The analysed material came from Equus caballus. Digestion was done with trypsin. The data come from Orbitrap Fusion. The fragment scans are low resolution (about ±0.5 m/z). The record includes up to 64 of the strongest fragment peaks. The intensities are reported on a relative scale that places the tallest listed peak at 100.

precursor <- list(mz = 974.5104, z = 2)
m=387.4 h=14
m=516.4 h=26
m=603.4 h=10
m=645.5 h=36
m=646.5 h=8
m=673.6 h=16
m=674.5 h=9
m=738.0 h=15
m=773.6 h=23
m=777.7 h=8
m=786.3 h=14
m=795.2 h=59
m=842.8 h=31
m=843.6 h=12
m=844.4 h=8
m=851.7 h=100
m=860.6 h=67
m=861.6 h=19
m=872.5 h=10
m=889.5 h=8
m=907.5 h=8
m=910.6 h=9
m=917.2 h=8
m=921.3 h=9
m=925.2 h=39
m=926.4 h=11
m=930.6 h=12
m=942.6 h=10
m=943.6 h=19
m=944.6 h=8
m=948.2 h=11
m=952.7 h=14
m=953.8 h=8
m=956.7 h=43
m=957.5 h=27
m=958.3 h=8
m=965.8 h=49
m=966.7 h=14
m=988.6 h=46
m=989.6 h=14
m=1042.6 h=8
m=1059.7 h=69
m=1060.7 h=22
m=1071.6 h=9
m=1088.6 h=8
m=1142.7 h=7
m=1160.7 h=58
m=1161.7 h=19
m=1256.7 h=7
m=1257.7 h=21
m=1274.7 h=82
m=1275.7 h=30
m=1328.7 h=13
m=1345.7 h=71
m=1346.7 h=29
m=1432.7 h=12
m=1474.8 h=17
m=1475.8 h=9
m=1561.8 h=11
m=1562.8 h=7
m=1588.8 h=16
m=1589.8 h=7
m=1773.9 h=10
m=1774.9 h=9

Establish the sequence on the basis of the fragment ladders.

Given a precursor m/z of 974.5104 and a charge of 2+, the neutral mass equals 1947.006 Da.

y ladder, starting at 19.018 for water plus a proton, read from the C-terminus:
y ion 387.4: +368.4 = an open gap
y ion 516.4: +129.0 = E
y ion 645.5: +129.1 = E
y ion 773.6: +128.1 = K/Q
y ion 860.6: +87.0 = S
y ion 988.6: +128.0 = K/Q
y ion 1059.7: +71.1 = A
y ion 1160.7: +101.0 = T
y ion 1274.7: +114.0 = N
y ion 1345.7: +71.0 = A
y ion 1474.8: +129.1 = E
y ion 1588.8: +114.0 = N
Between the last y ion and the whole peptide (MH+): 359.2 = an open gap

For the b series, read from the N-terminus and start from a proton (1.007):
b ion 603.4: +602.4 = an open gap
b ion 674.5: +71.1 = A
b ion 889.5: +215.0 = a gap that may be K/Q + S, or N + T (this step gives no order)
b ion 1088.6: +199.1 = a gap that may be A + K/Q (this step gives no order)
b ion 1432.7: +344.1 = an open gap
b ion 1561.8: +129.1 = E
b ion 1773.9: +212.1 = a gap that may be D + P, or L/I + V (this step gives no order)
Last b ion to whole peptide (MH+, less water): 156.1 = R

These singly charged ions give only part of the sequence: (359.2 Da)NEANTA(K/Q)S(K/Q)EE(212.1 Da)R.

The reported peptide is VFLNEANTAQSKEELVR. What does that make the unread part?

VFL accounts for the 359.2 gap (calc. 359.221).
LV accounts for the 212.1 gap (calc. 212.152).
Its calculated mass is 1947.006 Da, and the precursor gives 1947.006.

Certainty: firm, 99%
Fragment ions: 851.7 y15²⁺, 1274.7 y11, 1345.7 y12, 1059.7 y9, 860.6 y7, 795.2 y14²⁺, 1160.7 y10, 965.8 precursor-H2O²⁺, 988.6 y8, 925.2 y16²⁺, 645.5 y5, 1275.7 y11 13C, 1346.7 y12 13C, 516.4 y4, 773.6 y6, 1060.7 y9 13C, 1257.7 y11-NH3, 1161.7 y10 13C, 861.6 y7 13C, 943.6 b9-NH3, 1474.8 y13, 673.6 y12²⁺, 1588.8 y14, 738.0 y13²⁺, 989.6 y8 13C, 387.4 y3, 1328.7 y12-NH3, 1432.7 b13, 1561.8 b14, 942.6 b9-H2O, 872.5 b8-NH3, 603.4 b5, 1773.9 b16, 1475.8 y13 13C, 674.5 b6, 1774.9 b16 13C, 1071.6 b10-NH3, 944.6 b9-NH3 13C, 1088.6 b10, 1042.6 y9-NH3, 889.5 b8, 1589.8 y14 13C, 1256.7 y11-H2O, 1142.7 y10-H2O, 1562.8 b14 13C